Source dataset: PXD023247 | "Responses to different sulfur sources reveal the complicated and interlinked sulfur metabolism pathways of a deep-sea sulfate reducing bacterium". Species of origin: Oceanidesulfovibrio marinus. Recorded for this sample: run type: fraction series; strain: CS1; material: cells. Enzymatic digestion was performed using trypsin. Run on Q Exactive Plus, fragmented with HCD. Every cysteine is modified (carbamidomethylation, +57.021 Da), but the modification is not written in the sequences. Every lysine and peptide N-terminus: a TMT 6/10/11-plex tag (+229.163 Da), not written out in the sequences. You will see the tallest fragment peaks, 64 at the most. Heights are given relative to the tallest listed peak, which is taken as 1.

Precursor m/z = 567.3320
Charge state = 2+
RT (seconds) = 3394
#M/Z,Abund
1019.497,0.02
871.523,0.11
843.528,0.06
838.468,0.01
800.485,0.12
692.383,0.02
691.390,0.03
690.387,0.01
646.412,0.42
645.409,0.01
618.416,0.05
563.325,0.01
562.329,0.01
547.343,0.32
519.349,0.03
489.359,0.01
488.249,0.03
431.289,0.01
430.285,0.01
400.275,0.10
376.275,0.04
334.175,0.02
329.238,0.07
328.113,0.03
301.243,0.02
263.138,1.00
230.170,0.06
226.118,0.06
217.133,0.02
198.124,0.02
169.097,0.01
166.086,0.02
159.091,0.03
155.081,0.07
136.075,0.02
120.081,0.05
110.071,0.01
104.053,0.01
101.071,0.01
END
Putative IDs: {"VAFVPGAPF": 0.99}
Modifications: only the fixed ones; Theoretical neutral mass: 1132.6484 Da; Precursor error: +0.9 ppm; Share of listed intensity explained: 88%; Cleavages seen: 7 of 8; Neutral mass: 1132.649 Da; Specificity: one end was not made by the enzyme; Residues whose order the peaks leave open: P5-G6
Fragment assignments:
y2 263.14
b4 646.41
b3 547.34
b6 800.49
b7 871.52
b2 400.28
internal-PG 155.08
b1 329.24
a7 843.53
internal-PGA 226.12
whole tag 230.17
a4 618.42
imm(F) 120.08
y5 488.25
a3 519.35
a1 301.24
y3 334.18
y1 166.09
internal-AP 169.10